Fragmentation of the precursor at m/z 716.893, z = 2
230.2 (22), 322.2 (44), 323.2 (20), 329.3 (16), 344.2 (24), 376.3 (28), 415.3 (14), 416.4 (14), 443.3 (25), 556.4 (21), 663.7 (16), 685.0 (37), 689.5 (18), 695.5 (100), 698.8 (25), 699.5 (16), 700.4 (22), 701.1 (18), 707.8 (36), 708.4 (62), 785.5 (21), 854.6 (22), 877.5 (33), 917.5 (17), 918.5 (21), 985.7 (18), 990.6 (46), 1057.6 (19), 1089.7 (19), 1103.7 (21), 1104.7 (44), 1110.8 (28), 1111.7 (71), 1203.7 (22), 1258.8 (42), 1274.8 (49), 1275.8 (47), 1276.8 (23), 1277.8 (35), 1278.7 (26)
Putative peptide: (+229.16)-NVIGLQMGTN(+0.98)R - 98%
Calculated mass: 1431.7707 Da
Bonds covered: 6 of 10
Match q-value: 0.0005
Protein match: Transgelin-2 (TAGLN2, P37802)
Species: Homo sapiens
Fragment assignments: y8 877.5, y9 990.6, y10 1089.7, b1 344.2, b2 443.3, b3 556.4, b6 854.6, b7 985.7, b10 1258.8, a2 415.3, precursor-H2O++ 707.8

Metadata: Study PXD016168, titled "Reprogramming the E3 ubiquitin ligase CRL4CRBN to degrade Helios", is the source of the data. The sample was sourced from Homo sapiens. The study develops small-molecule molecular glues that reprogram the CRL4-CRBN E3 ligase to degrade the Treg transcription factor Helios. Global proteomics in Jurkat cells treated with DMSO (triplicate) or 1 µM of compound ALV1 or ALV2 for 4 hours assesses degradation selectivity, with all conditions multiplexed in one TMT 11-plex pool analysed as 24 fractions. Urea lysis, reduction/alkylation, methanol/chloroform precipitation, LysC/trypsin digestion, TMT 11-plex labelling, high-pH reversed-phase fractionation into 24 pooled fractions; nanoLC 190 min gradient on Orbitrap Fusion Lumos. Sample details: run type: fraction series; strain: Jurkat; material: cells; health: T-cell acute lymphoblastic leukemia cell line; time: 4 hours; tmt channels: vehicle (DMSO) x3, ALV1 1 µM, ALV2 1 µM; fraction: 13. Proteins were proteolysed with trypsin. The instrument was Orbitrap Fusion Lumos, and the fragmentation method was CID. Fragment m/z values are accurate only to about 0.5.